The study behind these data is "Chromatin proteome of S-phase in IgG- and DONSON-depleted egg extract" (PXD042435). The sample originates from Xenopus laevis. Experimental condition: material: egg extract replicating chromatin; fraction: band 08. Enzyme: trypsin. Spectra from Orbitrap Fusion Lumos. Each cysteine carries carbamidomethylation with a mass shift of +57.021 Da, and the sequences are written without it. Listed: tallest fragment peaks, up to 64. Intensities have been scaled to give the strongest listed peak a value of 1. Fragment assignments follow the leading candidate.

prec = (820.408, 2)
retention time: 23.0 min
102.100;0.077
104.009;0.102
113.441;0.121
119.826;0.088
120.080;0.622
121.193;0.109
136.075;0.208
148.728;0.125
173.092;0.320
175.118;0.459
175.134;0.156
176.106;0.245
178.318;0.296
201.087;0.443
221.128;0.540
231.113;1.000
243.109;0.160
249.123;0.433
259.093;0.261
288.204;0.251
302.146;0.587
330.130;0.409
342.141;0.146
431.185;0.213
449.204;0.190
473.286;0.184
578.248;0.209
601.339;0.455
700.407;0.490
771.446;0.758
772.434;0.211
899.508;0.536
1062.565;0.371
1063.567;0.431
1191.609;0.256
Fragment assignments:
immonium F 120.080
immonium Y 136.075
internal-TA 173.092
y1 175.118
internal-AE 201.087
a2 221.128
b2-H2O 231.113
internal-QN 243.109
b2 249.123
internal-EE 259.093
y2 288.204
b3-H2O 302.146
internal-AEE 330.130
b4-H2O 431.185
b4 449.204
y4 473.286
b5 578.248
y5 601.339
y6 700.407
y7 771.446
y8 899.508
y9 1062.565
y9 isotope 1063.567
y10 1191.609
Possible peptides:
* FTAEEYQAVQNALR (confidence 99%)
Modified residues: none | Formula: C72H110N20O24 | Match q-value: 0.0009 | Organism: Xenopus laevis | Precursor neutral mass: 1638.801 Da | Stretches of unproven order: F1-T2, A3-E4, N11-A12